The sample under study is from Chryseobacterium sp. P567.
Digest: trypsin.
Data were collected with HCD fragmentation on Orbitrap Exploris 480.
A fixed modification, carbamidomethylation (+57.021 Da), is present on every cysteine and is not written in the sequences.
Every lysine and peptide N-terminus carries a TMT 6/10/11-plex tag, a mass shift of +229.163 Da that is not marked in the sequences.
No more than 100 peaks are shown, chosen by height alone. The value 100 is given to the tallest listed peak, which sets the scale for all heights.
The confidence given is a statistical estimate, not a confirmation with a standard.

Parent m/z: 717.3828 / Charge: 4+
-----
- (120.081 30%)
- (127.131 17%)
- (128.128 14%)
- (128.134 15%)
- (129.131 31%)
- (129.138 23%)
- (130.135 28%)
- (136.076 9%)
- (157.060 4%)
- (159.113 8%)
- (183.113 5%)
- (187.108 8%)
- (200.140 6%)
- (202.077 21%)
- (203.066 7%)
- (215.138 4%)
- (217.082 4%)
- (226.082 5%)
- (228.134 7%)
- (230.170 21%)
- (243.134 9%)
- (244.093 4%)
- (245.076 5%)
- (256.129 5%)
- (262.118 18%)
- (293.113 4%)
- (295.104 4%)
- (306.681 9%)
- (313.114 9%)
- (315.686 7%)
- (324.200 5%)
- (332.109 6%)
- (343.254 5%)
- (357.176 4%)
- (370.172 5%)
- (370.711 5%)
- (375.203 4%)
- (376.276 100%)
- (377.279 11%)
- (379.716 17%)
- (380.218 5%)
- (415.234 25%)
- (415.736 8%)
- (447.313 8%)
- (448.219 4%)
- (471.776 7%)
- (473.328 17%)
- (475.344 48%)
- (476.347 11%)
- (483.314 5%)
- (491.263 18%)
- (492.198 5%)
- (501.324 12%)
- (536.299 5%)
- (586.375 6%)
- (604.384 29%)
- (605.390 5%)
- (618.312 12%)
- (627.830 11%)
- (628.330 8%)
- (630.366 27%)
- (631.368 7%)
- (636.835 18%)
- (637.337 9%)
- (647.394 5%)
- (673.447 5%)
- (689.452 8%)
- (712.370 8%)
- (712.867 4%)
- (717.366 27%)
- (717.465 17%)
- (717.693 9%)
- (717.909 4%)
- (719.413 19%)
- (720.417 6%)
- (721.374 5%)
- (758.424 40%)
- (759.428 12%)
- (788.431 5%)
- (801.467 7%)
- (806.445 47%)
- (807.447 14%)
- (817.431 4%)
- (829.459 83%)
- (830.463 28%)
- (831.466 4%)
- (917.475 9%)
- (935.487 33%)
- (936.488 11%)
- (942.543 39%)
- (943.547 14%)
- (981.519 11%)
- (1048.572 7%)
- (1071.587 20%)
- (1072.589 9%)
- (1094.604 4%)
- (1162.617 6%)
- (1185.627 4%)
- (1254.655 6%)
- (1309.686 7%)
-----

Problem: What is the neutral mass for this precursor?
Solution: It is 2865.502 Da, since (m/z − 1.00728) × 4 gives that value.

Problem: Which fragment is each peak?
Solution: 376.28 y1, 475.34 y2, 604.38 y3, 719.41 y4, 806.45 y5, 935.49 y6, 1048.57 y7, 1162.62 y8, 1309.69 y9, 343.25 b1, 501.32 b3, 630.37 b4, 758.42 b5, 829.46 b6, 942.54 b7, 1071.59 b8, 1185.63 b9, 586.38 y3-18, 788.43 y5-18, 917.48 y6-18, 483.31 b3-18, 1254.66 b10-18, 473.33 a3, 801.47 a6, 159.11 int. SV-28, 187.11 int. SV, 200.14 int. NI-28, 203.07 int. SD, 215.14 int. IE-28, 217.08 int. ES, 226.08 int. EN-18, 228.13 int. NI, 243.13 int. IE, 244.09 int. EN, 245.08 int. DE, 262.12 int. FN, 332.11 int. ESD, 357.18 int. IEN, 375.20 int. FNI, 448.22 int. SVFN, 120.08 F immonium, 230.17 whole tag, 127.13 reporter ion, 128.13 reporter ion, 128.13 reporter ion, 129.13 reporter ion, 129.14 reporter ion, 130.14 reporter ion, 377.28 y1+i, 476.35 y2+i, 605.39 y3+i, 631.37 b4+i, 720.42 y4+i, 759.43 b5+i, 807.45 y5+i, 830.46 b6+i, 831.47 b6+2i, 936.49 y6+i, 943.55 b7+i, 1072.59 b8+i

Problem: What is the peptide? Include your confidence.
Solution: IGTEQAIENSVSVFNIESDEVK
ID confidence: 99%

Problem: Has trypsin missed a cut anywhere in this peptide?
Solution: No, none.

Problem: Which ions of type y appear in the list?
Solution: y1, y2, y3, y4, y5, y6, y7, y8 and y9.

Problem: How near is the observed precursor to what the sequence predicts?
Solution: The computed m/z is 717.3826; the error is therefore +0.3 ppm.